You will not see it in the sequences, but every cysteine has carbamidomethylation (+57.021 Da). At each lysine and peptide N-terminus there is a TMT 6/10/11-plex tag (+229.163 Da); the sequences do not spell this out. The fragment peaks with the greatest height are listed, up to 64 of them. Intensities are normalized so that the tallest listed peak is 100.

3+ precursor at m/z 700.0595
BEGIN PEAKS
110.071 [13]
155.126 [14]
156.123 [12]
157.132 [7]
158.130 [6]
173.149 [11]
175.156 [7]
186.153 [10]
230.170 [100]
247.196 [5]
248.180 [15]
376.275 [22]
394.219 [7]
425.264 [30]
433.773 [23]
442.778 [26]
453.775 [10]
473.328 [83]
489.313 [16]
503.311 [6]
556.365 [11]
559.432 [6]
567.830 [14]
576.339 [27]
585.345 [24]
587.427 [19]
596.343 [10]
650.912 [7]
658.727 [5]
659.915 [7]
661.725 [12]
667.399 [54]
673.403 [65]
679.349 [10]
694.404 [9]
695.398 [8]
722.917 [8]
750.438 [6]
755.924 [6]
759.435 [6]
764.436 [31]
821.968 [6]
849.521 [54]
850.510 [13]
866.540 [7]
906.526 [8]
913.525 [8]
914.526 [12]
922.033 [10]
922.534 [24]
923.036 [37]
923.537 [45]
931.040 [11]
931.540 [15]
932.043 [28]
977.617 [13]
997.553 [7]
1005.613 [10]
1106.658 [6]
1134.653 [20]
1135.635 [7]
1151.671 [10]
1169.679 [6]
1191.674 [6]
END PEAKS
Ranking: {"KFDGVEGPRT(+79.97)PK": "very high"}
Molecular formula: C83[13C]12H156N20[15N]3O27P; Backbone bonds with an ion: 9 of 11; Organism: Homo sapiens
Identified fragments:
mz,ion
376.275,y1
473.328,y2
587.427,b1
849.521,b3
425.264,b3^2+
453.775,b4^2+
1005.613,b5
503.311,b5^2+
1134.653,b6
567.830,b6^2+
1191.674,b7
596.343,b7^2+
722.917,b9^2+
556.365,y3-H3PO4
866.540,y6-H3PO4
433.773,y6-H3PO4^2+
1151.671,y9-H3PO4
576.339,y9-H3PO4^2+
764.436,b10-H3PO4^2+
559.432,a1
977.617,a5
1106.658,a6
667.399,parent-H3PO4^3+
230.170,intact tag

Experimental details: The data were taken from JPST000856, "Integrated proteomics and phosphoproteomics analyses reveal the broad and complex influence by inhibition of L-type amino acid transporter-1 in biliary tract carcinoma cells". The analysed material came from Homo sapiens. Sample details: strain: HuCCT1; material: biliary tract cancer cells; extract: IMAC phosphopeptide enrichment. Digestion enzyme: trypsin. The data come from Q Exactive.